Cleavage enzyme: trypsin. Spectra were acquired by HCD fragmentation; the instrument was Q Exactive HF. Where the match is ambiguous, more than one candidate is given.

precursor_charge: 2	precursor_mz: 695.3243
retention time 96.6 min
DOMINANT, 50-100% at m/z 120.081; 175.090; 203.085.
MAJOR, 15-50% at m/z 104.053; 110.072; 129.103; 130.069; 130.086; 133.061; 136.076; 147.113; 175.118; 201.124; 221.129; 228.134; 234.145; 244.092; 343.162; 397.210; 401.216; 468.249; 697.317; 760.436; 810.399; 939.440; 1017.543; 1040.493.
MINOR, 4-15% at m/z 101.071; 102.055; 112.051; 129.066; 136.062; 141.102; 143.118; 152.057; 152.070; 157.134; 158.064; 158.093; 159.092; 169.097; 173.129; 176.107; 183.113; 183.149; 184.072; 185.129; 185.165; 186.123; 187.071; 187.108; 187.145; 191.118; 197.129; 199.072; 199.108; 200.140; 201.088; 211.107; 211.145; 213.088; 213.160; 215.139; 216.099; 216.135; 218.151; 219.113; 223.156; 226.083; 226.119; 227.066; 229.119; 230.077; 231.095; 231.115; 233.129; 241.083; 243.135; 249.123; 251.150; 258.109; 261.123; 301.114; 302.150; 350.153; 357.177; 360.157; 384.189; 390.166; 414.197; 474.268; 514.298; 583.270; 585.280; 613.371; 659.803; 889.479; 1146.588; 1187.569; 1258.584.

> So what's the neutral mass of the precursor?
Neutral mass = 2 × (m/z − 1.00728) = 1388.634 Da.

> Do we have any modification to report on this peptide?
None.

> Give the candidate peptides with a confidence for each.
{"MAFTELNDAYSK": "99%"}

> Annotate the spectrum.
* 120.081 = imm F
* 175.090 = a2
* 203.085 = b2
* 136.076 = imm Y
* 129.103 = y1-H2O
* 104.053 = imm M
* 147.113 = y1
* 1040.493 = y9
* 810.399 = y7
* 234.145 = y2
* 939.440 = y8
* 397.210 = y3
* 343.162 = internal LND
* 697.317 = y6
* 468.249 = y4
* 221.129 = internal FT-CO
* 130.086 = y1-NH3
* 228.134 = internal LN
* 249.123 = internal FT
* 350.153 = b3
* 102.055 = imm E
* 1187.569 = y10
* 301.114 = internal NDA
* 215.139 = internal EL-CO
* 231.115 = internal FT-H2O
* 583.270 = y5
* 230.077 = internal ND
* 243.135 = internal EL
* 1258.584 = y11
* 585.280 = y10-H2O²⁺
* 191.118 = internal AF-CO
* 200.140 = internal LN-CO
* 187.071 = internal DA
* 219.113 = internal AF
* 357.177 = internal ELN
* 216.135 = y2-H2O
* 414.197 = internal LNDA

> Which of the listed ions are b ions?
b2 and b3.

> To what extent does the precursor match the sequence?
Expected m/z 695.3214; deviation +4.2 ppm.

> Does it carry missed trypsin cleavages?
No, none.

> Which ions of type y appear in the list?
y1, y2, y3, y4, y5, y6, y7, y8, y9, y10 and y11.